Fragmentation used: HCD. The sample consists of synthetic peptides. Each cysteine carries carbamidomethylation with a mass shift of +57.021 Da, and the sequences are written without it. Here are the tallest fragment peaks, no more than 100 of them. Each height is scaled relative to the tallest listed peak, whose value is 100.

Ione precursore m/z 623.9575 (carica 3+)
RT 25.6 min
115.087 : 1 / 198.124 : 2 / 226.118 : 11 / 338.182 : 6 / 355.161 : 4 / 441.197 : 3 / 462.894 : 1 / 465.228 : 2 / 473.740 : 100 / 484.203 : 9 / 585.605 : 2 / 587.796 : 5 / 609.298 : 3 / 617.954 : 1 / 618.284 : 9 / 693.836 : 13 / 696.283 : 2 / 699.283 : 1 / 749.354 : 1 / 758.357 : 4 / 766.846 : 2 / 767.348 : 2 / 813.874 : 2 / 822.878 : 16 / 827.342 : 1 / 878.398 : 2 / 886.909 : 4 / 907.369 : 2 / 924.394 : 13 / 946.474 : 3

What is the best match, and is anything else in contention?
PQEEPDLDPPREEYR
Chance of being right: 0.99

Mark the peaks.
y7²⁺ = 473.74; y13²⁺ = 822.88; b8 = 924.39; y11²⁺ = 693.84; b2 = 226.12; b4 = 484.20; prec-NH3³⁺ = 618.28; y2 = 338.18; y9²⁺ = 587.80; y12²⁺ = 758.36; b3 = 355.16; y14²⁺ = 886.91; y7 = 946.47; int PDLD = 441.20; int PPREE = 609.30; a2 = 198.12; y14-NH3²⁺ = 878.40; b6 = 696.28; y7-NH3²⁺ = 465.23; b13²⁺ iso1 = 767.35; b8-NH3 = 907.37; y13-H2O²⁺ = 813.87; b13²⁺ = 766.85; prec-H2O³⁺ = 617.95; y12-H2O²⁺ = 749.35